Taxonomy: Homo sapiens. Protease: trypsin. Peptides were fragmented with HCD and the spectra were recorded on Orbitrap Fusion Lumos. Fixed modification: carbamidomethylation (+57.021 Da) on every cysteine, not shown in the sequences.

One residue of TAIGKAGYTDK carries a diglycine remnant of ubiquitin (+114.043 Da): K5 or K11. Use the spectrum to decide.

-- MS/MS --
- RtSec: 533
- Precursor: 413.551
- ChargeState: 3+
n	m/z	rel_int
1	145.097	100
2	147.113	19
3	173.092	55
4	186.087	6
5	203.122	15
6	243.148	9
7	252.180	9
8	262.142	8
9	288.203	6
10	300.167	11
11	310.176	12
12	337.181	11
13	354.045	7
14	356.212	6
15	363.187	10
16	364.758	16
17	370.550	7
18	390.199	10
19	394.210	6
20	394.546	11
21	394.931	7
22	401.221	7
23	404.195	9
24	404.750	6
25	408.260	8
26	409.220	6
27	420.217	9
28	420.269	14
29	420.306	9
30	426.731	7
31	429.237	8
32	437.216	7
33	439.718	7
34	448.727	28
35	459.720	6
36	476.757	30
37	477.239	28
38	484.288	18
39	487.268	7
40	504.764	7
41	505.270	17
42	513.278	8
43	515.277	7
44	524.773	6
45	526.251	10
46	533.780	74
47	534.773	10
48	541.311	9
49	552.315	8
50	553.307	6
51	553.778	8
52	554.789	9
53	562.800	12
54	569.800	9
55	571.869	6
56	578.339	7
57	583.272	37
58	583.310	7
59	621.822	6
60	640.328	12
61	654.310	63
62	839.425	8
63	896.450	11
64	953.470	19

The site turns out to be K5: TAIGK(+114.04)AGYTDK. y1+ at 147.113, y5+ at 583.272 and y6+ at 654.310 will fit K5 but will not fit K11.

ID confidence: firm, 99%
Peak labels:
| m/z | ion |
|---|---|
| 147.113 | y1+ |
| 262.142 | y2+ |
| 363.187 | y3+ |
| 526.251 | y4+ |
| 583.272 | y5+ |
| 654.310 | y6+ |
| 896.450 | y7+ |
| 448.727 | y7++ |
| 953.470 | y8+ |
| 477.239 | y8++ |
| 533.780 | y9++ |
| 173.092 | b2+ |
| 439.718 | y7-H2O++ |
| 524.773 | y9-H2O++ |
| 145.097 | a2+ |
| 300.167 | int GK(+114.04) |
| 484.288 | int AIGK(+114.04) |